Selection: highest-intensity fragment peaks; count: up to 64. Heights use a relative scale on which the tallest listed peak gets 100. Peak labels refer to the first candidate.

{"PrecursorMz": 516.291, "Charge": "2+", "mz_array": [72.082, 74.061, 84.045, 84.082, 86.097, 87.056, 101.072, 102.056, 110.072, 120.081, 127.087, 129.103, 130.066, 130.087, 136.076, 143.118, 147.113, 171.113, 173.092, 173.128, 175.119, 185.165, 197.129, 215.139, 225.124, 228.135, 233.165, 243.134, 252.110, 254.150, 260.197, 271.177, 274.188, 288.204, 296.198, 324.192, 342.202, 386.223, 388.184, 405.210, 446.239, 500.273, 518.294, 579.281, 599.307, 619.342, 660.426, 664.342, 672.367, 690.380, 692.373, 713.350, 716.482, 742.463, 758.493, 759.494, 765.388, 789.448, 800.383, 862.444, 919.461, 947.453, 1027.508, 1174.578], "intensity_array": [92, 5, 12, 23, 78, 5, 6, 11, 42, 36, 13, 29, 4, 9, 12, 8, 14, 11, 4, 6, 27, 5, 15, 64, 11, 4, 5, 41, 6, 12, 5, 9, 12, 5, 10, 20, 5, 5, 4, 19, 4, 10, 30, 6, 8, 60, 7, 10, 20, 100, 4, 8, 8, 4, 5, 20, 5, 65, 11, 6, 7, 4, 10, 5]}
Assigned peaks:
- y1, 175.119
- y3, 405.210
- y4, 518.294
- y5, 619.342
- y6, 690.380
- y7, 789.448
- b2, 243.134
- b3, 342.202
- y3-NH3, 388.184
- y6-H2O, 672.367
- y7-H2O(2+), 386.223
- b2-H2O, 225.124
- b3-H2O, 324.192
- a1, 102.056
- a2, 215.139
- int. VA-CO, 143.118
- int. VA, 171.113
- int. AT, 173.092
- imm(V), 72.082
- imm(T), 74.061
- imm(E-H2O), 84.045
- imm(L/I), 86.097
Suggested sequence: ELVATLTER (prob. 99%)
Calculated monoisotopic mass: 1030.5659 Da | Intensity explained: 62% | Bonds covered: 6 of 8 | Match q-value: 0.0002 | Neutral mass: 1030.567 Da | Residues the ladder does not order: E1-L2, T7-E8

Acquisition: In terms of species, the sample is from Enterobacter cloacae. Sample details: strain: ATCC 23355; material: cell lysate; extract: streptavidin enrichment of click-labelled proteins. Cleaved with trypsin. Spectrometer: Q Exactive Plus. Processing: isotope clusters collapsed and converted to charge 1; other peaks left as measured.